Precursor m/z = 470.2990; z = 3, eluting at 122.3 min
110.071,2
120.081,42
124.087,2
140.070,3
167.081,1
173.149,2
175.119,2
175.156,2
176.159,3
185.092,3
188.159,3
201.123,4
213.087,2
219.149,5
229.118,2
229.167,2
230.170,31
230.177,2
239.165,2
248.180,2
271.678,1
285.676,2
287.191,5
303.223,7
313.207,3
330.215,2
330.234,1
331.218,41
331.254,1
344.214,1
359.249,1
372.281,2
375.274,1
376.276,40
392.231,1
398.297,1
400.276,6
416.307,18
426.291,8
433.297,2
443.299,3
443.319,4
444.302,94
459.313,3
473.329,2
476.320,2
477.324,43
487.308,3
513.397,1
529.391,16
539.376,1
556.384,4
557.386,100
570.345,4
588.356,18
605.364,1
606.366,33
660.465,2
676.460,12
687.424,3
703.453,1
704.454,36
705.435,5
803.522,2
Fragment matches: 376.276 (y1), 477.324 (y2), 239.165 (y2 2+), 606.366 (y3), 705.435 (y4), 331.218 (b1), 444.302 (b2), 557.386 (b3), 704.454 (b4), 803.522 (b5), 359.249 (y1-NH3), 459.313 (y2-H2O), 588.356 (y3-H2O), 687.424 (y4-H2O), 344.214 (y4-H2O 2+), 426.291 (b2-H2O), 539.376 (b3-H2O), 303.223 (a1), 416.307 (a2), 529.391 (a3), 676.460 (a4), 201.123 (internal-VE-CO), 229.118 (internal-VE), 120.081 (F immonium), 230.170 (cleaved tag)
Leading candidate: [TMT6plex]-TIIFVETK[TMT6plex] (confidence 99%)
Modifications: a TMT 6/10/11-plex tag on the N-terminus and a TMT 6/10/11-plex tag on K8; Elemental formula: C61[13C]8H115N11[15N]2O17; Monoisotopic mass: 1407.8743 Da; Mass error: +0.6 ppm; Explained intensity: 86%

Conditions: Taxonomy: Sus scrofa domesticus. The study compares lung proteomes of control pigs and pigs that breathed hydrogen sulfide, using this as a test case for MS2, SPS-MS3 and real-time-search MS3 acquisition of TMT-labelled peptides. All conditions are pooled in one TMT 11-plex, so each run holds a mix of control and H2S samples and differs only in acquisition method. Recorded for this sample: material: lung tissue; tmt mix: control and hydrogen sulfide inhalation lung samples; fraction: fraction 4. Cleavage enzyme: trypsin. MS2 spectra: HCD, acquired on Orbitrap Fusion Lumos.